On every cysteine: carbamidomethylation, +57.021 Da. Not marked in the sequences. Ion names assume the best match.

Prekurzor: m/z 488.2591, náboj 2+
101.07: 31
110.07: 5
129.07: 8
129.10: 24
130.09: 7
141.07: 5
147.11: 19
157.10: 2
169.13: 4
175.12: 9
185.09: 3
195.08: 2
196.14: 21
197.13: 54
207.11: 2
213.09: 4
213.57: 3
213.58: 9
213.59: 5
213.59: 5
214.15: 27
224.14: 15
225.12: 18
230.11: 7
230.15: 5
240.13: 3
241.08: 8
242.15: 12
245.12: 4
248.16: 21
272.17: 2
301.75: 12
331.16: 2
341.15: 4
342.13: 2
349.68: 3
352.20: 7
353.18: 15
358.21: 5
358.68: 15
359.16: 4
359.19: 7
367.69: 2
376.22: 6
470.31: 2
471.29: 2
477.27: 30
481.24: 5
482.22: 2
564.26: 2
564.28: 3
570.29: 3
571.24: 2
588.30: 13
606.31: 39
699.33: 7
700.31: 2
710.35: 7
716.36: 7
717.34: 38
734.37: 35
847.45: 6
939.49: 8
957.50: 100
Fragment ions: y1 +K 147.11, y2 +T 248.16, y3 +Q 376.22, y4 +T 477.27, y5 +E 606.31, y6 +Q 734.37, y6(2+) 367.69, y7 +L 847.45, b2 +QL 242.15, y1-H2O 129.10, y1-NH3 130.09, y2-H2O 230.15, y3-H2O 358.21, y3-NH3 359.19, y5-H2O 588.30, y6-H2O 716.36, y6-NH3 717.34, y6-H2O(2+) 358.68, b2-H2O 224.14, b2-NH3 225.12, b3-H2O 352.20, b3-NH3 353.18, b4-H2O 481.24, b4-NH3 482.22, b6-H2O 710.35, a1 101.07, a2 214.15, internal TQ 230.11, internal TQT 331.16, internal QET-H2O 341.15, internal QET 359.16
First choice: QLQETQTK (99%)
From protein: Kinesin-like protein KIF15 (KIF15, Q9NS87) | Protein positions: 785-792 | Organism: Homo sapiens | Neutral mass: 974.504 Da | Residues the ladder does not order: none

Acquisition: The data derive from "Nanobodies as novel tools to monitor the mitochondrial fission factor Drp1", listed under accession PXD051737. Sample source (organism): Homo sapiens. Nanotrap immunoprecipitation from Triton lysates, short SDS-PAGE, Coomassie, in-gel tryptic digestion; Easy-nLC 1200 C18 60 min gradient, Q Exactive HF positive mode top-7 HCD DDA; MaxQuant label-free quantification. Conditions of this sample: strain: U2OS; material: cell lysate pull-down (bound fraction); extract: nanotrap immunoprecipitation. Peptides were generated by digestion with trypsin. MS/MS acquired on Q Exactive HF. Charge deconvolution was applied to those fragments whose charge was readable.